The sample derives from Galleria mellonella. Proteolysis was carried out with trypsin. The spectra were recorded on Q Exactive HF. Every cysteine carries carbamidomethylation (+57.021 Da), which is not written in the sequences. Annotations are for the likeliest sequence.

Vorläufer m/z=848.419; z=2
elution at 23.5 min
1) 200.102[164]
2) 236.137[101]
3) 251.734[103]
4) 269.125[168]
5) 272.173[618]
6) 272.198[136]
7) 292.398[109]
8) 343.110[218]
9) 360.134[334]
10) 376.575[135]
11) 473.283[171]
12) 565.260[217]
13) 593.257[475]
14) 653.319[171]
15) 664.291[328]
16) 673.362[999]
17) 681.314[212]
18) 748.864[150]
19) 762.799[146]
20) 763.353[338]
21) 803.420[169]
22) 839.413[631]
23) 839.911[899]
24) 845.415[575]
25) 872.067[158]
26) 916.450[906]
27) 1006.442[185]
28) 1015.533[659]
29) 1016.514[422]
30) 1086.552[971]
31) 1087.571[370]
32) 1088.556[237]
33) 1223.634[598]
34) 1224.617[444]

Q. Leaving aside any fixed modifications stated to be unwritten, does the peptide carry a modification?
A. Yes. Present: deamidation on N10.

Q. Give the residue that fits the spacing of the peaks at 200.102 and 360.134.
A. Gap 160.032: cysteine (C) with carbamidomethylation, residue mass 160.031.

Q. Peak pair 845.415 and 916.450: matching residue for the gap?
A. The gap comes to 71.035. The residue that fits is alanine (A), residue mass 71.037.

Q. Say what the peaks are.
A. y4 at 473.283; y6 at 673.362; y8 at 845.415; y9 at 916.450; y11 at 1086.552; y14 2+ at 748.864; b2 at 200.102; b3 at 360.134; b6 at 681.314; b3-NH3 at 343.110; b5-NH3 at 593.257; b6-NH3 at 664.291; b7-NH3 at 763.353; b10-NH3 at 1006.442; a6 at 653.319; p-H2O 2+ at 839.413; p-NH3 2+ at 839.911

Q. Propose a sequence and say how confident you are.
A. QACIHAVAGN[+0.9840]AENALR [confident]